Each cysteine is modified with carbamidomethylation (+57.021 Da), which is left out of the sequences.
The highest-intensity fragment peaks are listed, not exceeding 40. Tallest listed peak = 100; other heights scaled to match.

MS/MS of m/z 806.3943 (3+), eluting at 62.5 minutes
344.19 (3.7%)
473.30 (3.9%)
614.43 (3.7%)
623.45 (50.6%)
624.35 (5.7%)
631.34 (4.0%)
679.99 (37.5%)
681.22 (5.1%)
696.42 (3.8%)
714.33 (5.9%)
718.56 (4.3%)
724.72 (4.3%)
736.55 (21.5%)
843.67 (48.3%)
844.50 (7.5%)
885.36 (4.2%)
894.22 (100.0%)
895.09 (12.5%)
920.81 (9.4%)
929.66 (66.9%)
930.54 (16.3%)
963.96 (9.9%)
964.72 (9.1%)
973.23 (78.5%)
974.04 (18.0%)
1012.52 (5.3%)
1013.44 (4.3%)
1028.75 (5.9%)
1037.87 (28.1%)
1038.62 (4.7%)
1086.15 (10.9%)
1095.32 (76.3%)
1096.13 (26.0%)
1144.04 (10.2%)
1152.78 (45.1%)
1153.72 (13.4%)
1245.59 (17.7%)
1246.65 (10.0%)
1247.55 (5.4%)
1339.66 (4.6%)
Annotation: y10 (1245.59), y10^2 (623.45), y11^2 (679.99), y12^2 (736.55), y14^2 (843.67), y15^2 (894.22), y16^2 (929.66), y17^2 (973.23), y18^2 (1037.87), y19^2 (1095.32), y20^2 (1152.78), b3 (344.19), b4 (473.30), b6 (631.34), y17-H2O^2 (963.96), y18-H2O^2 (1028.75), y19-H2O^2 (1086.15), b7-H2O (714.33), y16-H2O^2 or y16-NH3^2 (920.81), y20-NH3^2 or y20-H2O^2 (1144.04), y10 isotope (1246.65)
Sequence: IDDESATITIIPEQQEREDSK
Chance of being right: 99%
Modified residues: none | Elemental formula: C100H165N27O42 | Monoisotopic mass: 2416.1605 Da | Precursor mass error: +0.2 ppm | Intensity explained: 80% | Measured neutral mass: 2416.161 Da | Stretches of unproven order: I8-T9, P12-K21

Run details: Organisms in this study: Mesomycoplasma hyopneumoniae 232 and Mycoplasma feriruminatoris. enzyme=trypsin. Acquisition: CID on LTQ Orbitrap Velos. Fragments were measured at unit resolution, so match them within 0.5 m/z.